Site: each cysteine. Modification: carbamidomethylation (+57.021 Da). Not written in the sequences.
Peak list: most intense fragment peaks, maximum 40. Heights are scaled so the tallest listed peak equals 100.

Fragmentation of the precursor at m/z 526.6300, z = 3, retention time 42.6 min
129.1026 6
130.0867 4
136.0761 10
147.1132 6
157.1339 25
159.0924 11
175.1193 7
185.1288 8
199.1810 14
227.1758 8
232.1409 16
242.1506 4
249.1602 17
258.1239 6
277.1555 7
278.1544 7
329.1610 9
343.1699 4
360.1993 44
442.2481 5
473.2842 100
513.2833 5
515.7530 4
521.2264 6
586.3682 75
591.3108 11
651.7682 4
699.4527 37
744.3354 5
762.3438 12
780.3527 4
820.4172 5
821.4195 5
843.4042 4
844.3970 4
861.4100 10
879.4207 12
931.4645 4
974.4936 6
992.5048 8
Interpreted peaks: 473.2842 -> y4; 586.3682 -> y5; 360.1993 -> y3; 699.4527 -> y6; 249.1602 -> a2; 232.1409 -> y2; 199.1810 -> internal LL-CO; 879.4207 -> b9; 762.3438 -> b8-H2O; 861.4100 -> b9-H2O; 136.0761 -> imm(Y); 227.1758 -> internal LL; 992.5048 -> b10; 175.1193 -> y1; 277.1555 -> b2; 974.4936 -> b10-H2O; 343.1699 -> y3-NH3; 242.1506 -> internal LQ; 780.3527 -> b8
Likeliest peptide: IYGSQSGSVLLLQGR
Est. probability: 99%
Modifications: none
Elemental formula: C69H116N20O22
Theoretical neutral mass: 1576.8573 Da
Precursor mass error: +6.9 ppm
Matched intensity: 74%
Measured neutral mass: 1576.868 Da
Order not shown by the fragments: I1-Y2, G3-S8

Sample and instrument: The sample was prepared from Homo sapiens. Dissociation method: HCD.